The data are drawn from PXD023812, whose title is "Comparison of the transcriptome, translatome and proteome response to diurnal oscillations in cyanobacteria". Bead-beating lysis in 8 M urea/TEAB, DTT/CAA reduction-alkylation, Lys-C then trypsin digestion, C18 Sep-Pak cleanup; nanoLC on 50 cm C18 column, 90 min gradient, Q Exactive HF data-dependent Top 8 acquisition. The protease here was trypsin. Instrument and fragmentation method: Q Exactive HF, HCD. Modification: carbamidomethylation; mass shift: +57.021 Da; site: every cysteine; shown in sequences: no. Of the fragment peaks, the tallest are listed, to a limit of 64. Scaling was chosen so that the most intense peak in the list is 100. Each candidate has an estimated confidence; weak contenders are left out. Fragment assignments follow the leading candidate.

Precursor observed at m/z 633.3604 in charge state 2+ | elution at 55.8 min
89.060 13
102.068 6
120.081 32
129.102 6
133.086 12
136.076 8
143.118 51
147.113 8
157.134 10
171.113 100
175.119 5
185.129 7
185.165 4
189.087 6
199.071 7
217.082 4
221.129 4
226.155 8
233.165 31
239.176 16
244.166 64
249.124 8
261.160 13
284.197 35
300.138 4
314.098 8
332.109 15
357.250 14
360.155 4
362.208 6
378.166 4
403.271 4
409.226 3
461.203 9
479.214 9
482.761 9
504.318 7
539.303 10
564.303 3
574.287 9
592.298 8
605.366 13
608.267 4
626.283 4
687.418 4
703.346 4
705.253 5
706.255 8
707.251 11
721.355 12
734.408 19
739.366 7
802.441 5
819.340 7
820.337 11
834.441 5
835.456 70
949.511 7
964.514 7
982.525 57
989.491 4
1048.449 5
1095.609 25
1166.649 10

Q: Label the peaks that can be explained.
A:
* 120.081 = imm(F)
* 129.102 = y1-H2O
* 143.118 = a2
* 147.113 = y1
* 157.134 = internal AL-CO
* 171.113 = b2
* 185.129 = internal AL
* 221.129 = internal FT-CO
* 226.155 = y2-H2O
* 233.165 = internal LF-CO
* 244.166 = y2
* 249.124 = internal FT
* 261.160 = internal LF
* 284.197 = b3
* 357.250 = y3
* 360.155 = internal FTE-H2O
* 362.208 = internal LFT
* 378.166 = internal FTE
* 409.226 = y7-H2O 2+
* 479.214 = internal FTET
* 482.761 = y8-H2O 2+
* 504.318 = y4
* 539.303 = y9-H2O 2+
* 605.366 = y5
* 734.408 = y6
* 835.456 = y7
* 964.514 = y8-H2O
* 982.525 = y8
* 1095.609 = y9
* 1166.649 = y10

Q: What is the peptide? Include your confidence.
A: {"VALFTETFLPK": "99%"}

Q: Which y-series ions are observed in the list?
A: y1, y2, y3, y4, y5, y6, y7, y8, y9 and y10.